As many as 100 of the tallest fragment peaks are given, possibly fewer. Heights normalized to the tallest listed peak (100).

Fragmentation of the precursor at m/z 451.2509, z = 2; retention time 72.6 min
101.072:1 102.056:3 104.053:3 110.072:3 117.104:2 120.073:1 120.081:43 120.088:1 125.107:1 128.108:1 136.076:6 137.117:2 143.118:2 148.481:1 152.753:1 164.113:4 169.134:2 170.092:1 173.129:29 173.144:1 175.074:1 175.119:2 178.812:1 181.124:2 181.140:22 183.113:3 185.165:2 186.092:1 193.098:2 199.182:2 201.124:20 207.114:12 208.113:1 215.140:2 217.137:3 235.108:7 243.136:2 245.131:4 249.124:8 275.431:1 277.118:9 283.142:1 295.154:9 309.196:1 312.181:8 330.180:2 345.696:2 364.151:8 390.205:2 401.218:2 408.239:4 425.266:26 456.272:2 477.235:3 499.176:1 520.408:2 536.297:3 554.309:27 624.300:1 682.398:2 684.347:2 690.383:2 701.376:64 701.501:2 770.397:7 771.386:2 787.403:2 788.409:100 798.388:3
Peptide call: ISFELMR(+6)
Match probability: 0.99
PTMs: a heavy SILAC label on R7
Calculated mass: 900.4835 Da
Mass error: +4.2 ppm
Backbone bonds with an ion: 6 of 6
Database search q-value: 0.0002
Organism: Homo sapiens
Order not shown by the fragments: none
Interpreted peaks:
102.056	immonium E
104.053	immonium M
120.081	immonium F
164.113	y1-NH3
173.129	a2
181.140	y1
183.113	b2-H2O
201.124	b2
207.114	int(SF-CO)
215.140	int(EL-CO)
217.137	int(LM-CO)
235.108	int(SF)
243.136	int(EL)
245.131	int(LM)
249.124	int(FE-CO)
277.118	int(FE)
295.154	y2-NH3
312.181	y2
330.180	b3-H2O
364.151	int(SFE)
390.205	int(FEL)
408.239	y3-NH3
425.266	y3
477.235	b4
536.297	y4-H2O
554.309	y4
684.347	y5-NH3
701.376	y5
770.397	y6-H2O
771.386	y6-NH3
788.409	y6

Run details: Material from Homo sapiens was analysed. Sample conditions: strain: SNU-16; material: cells; health: stomach cancer; fraction: fraction 6. Proteins were cut into peptides with trypsin. MS/MS on Q Exactive, fragmentation by HCD.